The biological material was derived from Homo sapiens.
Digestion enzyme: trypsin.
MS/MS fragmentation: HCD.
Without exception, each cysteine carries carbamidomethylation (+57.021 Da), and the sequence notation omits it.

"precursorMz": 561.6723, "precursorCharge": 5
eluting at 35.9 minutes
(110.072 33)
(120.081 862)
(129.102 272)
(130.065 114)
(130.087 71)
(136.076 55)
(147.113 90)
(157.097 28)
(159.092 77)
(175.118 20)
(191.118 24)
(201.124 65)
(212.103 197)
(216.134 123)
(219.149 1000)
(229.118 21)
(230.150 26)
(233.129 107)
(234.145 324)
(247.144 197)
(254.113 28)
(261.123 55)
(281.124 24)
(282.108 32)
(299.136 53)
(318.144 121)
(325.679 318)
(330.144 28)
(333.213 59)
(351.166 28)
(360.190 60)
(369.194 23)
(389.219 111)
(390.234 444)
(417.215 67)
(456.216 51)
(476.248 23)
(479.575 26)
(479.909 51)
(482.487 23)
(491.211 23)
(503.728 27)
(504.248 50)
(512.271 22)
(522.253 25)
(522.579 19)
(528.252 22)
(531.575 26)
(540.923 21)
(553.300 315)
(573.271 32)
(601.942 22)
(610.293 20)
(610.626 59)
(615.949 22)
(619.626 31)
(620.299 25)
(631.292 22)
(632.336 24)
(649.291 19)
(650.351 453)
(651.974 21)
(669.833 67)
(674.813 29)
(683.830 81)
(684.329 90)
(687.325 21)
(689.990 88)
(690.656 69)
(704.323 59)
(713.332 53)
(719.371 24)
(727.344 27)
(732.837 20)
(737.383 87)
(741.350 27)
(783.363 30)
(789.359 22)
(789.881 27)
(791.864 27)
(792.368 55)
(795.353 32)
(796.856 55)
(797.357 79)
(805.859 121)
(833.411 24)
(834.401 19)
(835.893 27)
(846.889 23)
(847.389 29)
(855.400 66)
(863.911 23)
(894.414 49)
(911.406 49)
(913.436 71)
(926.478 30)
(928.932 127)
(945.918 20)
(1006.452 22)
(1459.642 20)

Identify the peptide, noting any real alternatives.
FVEDTKNEVHEREGWPNSPYGVSK
Posterior probability: 0.99
Runners-up: none in contention

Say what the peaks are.
  110.07 immonium H
  120.08 immonium F
  129.10 y1-H2O
  130.09 y1-NH3
  136.08 immonium Y
  147.11 y1
  157.10 GV internal
  159.09 immonium W
  201.12 VE-CO internal
  212.10 PN internal
  216.13 y2-H2O
  219.15 a2
  229.12 VE internal
  230.15 TK internal
  233.13 PY-CO internal
  234.15 y2
  247.14 b2
  261.12 PY internal
  281.12 PNS-H2O internal
  299.14 PNS internal
  318.14 PYG internal
  325.68 y6 2+
  333.21 y3
  360.19 y7-H2O 2+
  369.19 y7 2+
  390.23 y4
  417.22 y8-H2O 2+
  491.21 b4
  504.25 PYGVS internal
  553.30 y5
  619.63 b15 3+
  632.34 y6-H2O
  650.35 y6
  651.97 b16 3+
  689.99 b17 3+
  719.37 y7-H2O
  737.38 y7
  833.41 y8-H2O
  834.40 b7
  835.89 b14 2+
  928.93 b15 2+

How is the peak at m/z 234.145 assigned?
The ion observed at m/z 234.145 is y2. It represents the last 2 residues (SK), charge 1+.

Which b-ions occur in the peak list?
b2, b4, b7, b14, b15, b16 and b17.

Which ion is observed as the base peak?
At m/z 219.149: a2, corresponding to the first 2 residues (FV), charge 1+, minus CO.

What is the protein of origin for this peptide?
Carbonyl reductase [NADPH] 3 (CBR3, O75828), residues 175 to 198.